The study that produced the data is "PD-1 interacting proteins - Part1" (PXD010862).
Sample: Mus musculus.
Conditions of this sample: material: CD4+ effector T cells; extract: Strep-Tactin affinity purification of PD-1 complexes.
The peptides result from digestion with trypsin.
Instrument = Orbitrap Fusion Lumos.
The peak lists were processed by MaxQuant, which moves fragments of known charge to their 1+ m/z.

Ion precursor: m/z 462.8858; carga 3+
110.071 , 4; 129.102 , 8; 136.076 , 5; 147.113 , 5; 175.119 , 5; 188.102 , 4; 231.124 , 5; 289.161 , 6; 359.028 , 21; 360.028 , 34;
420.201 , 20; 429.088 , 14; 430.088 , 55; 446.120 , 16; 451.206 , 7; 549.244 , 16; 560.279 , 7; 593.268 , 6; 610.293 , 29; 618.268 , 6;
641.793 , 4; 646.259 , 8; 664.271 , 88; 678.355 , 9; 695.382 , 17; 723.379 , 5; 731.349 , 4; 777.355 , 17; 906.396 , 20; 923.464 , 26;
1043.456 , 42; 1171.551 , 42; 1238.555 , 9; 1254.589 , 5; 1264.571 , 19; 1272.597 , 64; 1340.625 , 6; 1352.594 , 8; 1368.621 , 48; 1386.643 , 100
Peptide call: NTKHEIS[+27.9949]EMNR (prob. 90%)
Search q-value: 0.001; Neutral mass: 1385.636 Da; Stretches of unproven order: none
Fragment matches: 110.071 (imm(H)), 175.119 (y1+), 188.102 (a2+), 289.161 (y2+), 420.201 (y3+), 549.244 (y4+), 593.268 (b5-NH3+), 610.293 (b5+), 646.259 (y5-H2O+), 664.271 (y5+), 695.382 (a6+), 723.379 (b6+), 777.355 (y6+), 906.396 (y7+), 1043.456 (y8+), 1171.551 (y9+), 1254.589 (y10-H2O+), 1272.597 (y10+), 1386.643 (prec+)